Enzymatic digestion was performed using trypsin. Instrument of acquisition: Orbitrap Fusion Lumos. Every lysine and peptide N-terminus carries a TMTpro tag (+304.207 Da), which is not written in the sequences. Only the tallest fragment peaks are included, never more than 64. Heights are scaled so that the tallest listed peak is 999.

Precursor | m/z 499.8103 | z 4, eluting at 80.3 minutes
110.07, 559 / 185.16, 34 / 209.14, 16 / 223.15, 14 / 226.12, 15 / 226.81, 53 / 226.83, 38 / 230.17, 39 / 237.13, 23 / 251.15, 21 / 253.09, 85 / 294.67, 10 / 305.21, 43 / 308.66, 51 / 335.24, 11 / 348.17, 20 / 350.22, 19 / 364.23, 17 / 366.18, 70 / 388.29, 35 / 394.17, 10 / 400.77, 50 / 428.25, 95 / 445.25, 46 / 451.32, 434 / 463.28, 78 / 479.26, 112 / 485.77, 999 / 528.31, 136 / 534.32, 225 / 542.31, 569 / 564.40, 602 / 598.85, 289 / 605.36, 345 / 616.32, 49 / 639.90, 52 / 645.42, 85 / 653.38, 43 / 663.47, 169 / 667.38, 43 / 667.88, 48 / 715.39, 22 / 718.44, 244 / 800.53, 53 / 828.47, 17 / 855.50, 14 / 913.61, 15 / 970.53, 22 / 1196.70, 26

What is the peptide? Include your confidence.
{"TGAALHDILHVLK": "very high"}

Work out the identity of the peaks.
imm H (110.07), int. HV-CO (209.14), int. LH-CO (223.15), int. HV (237.13), int. LH (251.15), int. HD (253.09), y5 3+ (305.21), int. LHV (350.22), int. ILH (364.23), int. LHD (366.18), y4 2+ (400.77), b6 2+ (428.25), b10 3+ (445.25), y1 (451.32), b2 (463.28), int. LHDI (479.26), b7 2+ (485.77), b3 (534.32), b8 2+ (542.31), y2 (564.40), b9 2+ (598.85), b4 (605.36), y8 2+ (639.90), y3 (663.47), b10 2+ (667.38), b10 2+ M+1 (667.88), b5 (718.44), y4 (800.53), b6 (855.50), y5 (913.61), b7 (970.53), b9 (1196.70)

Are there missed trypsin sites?
Zero.